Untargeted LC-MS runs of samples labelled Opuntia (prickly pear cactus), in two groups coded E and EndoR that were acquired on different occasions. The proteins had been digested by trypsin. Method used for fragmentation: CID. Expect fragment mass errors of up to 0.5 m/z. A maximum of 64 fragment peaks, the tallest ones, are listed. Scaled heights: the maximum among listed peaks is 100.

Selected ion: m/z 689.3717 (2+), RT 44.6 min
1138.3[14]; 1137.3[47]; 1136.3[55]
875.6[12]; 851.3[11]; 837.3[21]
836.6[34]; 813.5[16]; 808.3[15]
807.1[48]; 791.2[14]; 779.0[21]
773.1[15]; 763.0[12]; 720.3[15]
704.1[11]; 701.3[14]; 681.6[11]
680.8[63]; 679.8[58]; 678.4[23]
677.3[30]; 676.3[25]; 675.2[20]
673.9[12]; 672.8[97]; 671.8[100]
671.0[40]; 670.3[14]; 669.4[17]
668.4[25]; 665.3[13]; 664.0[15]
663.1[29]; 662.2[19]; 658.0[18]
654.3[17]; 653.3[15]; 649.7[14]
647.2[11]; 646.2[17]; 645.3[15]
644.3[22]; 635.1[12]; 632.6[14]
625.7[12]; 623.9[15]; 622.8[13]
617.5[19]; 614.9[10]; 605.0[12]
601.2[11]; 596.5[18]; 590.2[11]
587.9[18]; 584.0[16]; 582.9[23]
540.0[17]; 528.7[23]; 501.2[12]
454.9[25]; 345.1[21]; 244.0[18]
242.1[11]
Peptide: IQGSSNFSVLTPK (0.65)
Observed mass: 1376.729 Da
Peak identities: b2 (242.1), y2 (244.0), y3 (345.1), y6 (644.3), y7 (791.2), y11 (1136.3), y11 isotope (1137.3)